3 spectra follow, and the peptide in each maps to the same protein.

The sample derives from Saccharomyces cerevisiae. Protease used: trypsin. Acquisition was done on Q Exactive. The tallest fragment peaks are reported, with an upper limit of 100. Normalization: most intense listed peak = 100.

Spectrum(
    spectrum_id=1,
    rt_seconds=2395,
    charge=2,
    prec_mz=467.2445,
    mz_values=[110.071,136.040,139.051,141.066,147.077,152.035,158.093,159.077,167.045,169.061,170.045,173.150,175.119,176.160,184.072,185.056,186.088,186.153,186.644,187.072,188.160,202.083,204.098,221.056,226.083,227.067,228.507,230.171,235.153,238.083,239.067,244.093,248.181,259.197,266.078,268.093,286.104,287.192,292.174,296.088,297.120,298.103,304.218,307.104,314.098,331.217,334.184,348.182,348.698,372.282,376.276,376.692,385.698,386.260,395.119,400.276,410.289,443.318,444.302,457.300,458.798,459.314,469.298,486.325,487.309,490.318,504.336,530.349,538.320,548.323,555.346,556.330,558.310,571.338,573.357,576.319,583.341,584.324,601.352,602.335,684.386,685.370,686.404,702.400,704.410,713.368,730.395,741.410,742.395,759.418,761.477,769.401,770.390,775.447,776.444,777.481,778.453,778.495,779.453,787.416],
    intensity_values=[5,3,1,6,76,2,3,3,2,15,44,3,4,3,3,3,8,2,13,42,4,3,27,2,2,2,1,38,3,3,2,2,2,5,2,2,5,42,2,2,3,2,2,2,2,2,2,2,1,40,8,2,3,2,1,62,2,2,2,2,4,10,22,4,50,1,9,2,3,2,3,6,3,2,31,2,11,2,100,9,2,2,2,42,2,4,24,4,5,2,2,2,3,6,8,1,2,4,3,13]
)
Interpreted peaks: 147.077 = y1 +Q; 204.098 = y2 +G; 287.192 = b1 +(tmt)-G; 400.276 = b2 +I; 487.309 = b3 +S; 601.352 = b4 +N; 730.395 = b5 +E; 787.416 = b6 +G; 186.088 = y2-H2O; 187.072 = y2-NH3; 469.298 = b3-H2O; 583.341 = b4-H2O; 584.324 = b4-NH3; 713.368 = b5-NH3; 769.401 = b6-H2O; 770.390 = b6-NH3; 259.197 = a1; 372.282 = a2; 459.314 = a3; 573.357 = a4; 702.400 = a5; 759.418 = a6; 184.072 = int. SN-H2O; 202.083 = int. SN; 226.083 = int. NE-H2O; 244.093 = int. NE; 230.171 = cleaved tag
Sequence: (tmt)-GISNEGQ, 98%

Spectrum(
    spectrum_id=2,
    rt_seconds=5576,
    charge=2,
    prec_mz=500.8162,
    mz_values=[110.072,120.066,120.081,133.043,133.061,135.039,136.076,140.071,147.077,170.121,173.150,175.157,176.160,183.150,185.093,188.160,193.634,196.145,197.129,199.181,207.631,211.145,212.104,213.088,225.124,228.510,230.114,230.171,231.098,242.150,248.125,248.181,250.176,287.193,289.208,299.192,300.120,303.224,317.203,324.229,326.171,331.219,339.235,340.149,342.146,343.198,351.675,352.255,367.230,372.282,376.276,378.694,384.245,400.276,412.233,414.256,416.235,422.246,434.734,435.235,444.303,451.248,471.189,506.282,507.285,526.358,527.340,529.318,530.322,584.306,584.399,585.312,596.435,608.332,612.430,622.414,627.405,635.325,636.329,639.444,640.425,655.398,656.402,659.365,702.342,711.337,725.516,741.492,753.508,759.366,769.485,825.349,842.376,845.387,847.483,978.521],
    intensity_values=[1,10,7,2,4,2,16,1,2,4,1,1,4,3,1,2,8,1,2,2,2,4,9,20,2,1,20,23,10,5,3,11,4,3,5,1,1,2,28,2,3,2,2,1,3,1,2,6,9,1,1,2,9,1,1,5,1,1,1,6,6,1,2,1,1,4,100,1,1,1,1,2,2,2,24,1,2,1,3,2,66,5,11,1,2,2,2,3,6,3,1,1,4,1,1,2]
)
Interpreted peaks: 120.066 = y1 +T; 248.125 = y2 +Q; 317.203 = b1 +(tmt)-S; 414.256 = b2 +P; 527.340 = b3 +I; 640.425 = b4 +I; 753.508 = b5 +L; 230.114 = y2-H2O; 231.098 = y2-NH3; 343.198 = y3-H2O; 622.414 = b4-H2O; 289.208 = a1; 612.430 = a4; 725.516 = a5; 183.150 = int. PI-CO; 211.145 = int. PI; 242.150 = int. LQ; 324.229 = int. PII; 230.171 = cleaved tag
Sequence: (tmt)-SPIILQT, 98%

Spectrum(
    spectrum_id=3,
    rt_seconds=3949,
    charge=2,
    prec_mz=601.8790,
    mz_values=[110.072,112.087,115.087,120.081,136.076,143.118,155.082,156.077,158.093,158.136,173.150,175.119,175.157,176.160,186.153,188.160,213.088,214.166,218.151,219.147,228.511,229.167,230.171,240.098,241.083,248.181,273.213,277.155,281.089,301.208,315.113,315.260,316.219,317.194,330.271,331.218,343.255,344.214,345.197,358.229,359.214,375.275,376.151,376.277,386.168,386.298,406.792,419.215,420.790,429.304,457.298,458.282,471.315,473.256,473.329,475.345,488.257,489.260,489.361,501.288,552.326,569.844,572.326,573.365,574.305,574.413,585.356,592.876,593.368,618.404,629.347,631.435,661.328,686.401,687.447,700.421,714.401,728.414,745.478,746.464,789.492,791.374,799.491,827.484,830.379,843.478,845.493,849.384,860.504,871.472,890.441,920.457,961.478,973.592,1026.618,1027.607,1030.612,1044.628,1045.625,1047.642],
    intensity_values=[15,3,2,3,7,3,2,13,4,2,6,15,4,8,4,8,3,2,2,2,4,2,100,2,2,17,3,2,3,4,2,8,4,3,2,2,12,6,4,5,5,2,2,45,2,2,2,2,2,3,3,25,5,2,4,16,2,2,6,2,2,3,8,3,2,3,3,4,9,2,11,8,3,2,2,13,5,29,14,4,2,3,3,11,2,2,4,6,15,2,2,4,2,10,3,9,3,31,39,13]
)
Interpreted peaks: 376.277 = y1 +K(tmt); 475.345 = y2 +V; 574.413 = y3 +V; 631.435 = y4 +G; 316.219 = y4++; 745.478 = y5 +N; 860.504 = y6 +D; 343.255 = b1 +(tmt)-I; 458.282 = b2 +D; 572.326 = b3 +N; 629.347 = b4 +G; 728.414 = b5 +V; 827.484 = b6 +V; 843.478 = y6-NH3; 315.260 = a1; 700.421 = a5; 799.491 = a6; 592.876 = precursor-H2O++; 593.368 = precursor-NH3++; 386.168 = int. DNGV; 230.171 = cleaved tag
Sequence: (tmt)-IDNGVVK(tmt), 99%

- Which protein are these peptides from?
  Fructose-bisphosphate aldolase (FBA1, P14540).

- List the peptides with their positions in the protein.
  SPIILQT (56-62), GISNEGQ (74-80), IDNGVVK (279-285).

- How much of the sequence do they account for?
  covered=21; length=359 residues; coverage=6%